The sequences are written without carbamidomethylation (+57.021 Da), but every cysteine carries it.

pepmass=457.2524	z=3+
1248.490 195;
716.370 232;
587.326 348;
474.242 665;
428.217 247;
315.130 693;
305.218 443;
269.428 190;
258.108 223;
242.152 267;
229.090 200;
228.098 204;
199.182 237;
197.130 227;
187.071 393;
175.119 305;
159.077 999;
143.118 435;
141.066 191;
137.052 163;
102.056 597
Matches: {"DAAGILLEINNAR": 0.99}
PTMs: none; Formula: C58H100N18O20; Calculated mass: 1368.7361 Da; Precursor error: -0.6 ppm; Explained intensity: 67%; Backbone bonds with an ion: 8 of 12; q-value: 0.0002; Stretches of unproven order: D1-A2, N10-A12
Peaks accounted for: 102.056 -> immonium E, 159.077 -> a(2)+, 175.119 -> y(1)+, 187.071 -> b(2)+, 242.152 -> AGI internal, 258.108 -> b(3)+, 315.130 -> b(4)+, 428.217 -> b(5)+, 474.242 -> y(4)+, 587.326 -> y(5)+, 716.370 -> y(6)+

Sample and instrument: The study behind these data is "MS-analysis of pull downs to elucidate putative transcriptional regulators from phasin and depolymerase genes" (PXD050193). Species of origin: Cupriavidus necator H16. Recorded for this sample: strain: Re2058/pCB113 (derived from H16); material: promoter pull-down eluate from crude protein extract; medium: mineral salts medium with canola oil and urea; treatment: promoter DNA pull-down. Enzymatic digestion was performed using trypsin. Acquisition instrument: Q Exactive HF. Charge deconvolution was applied to those fragments whose charge was readable.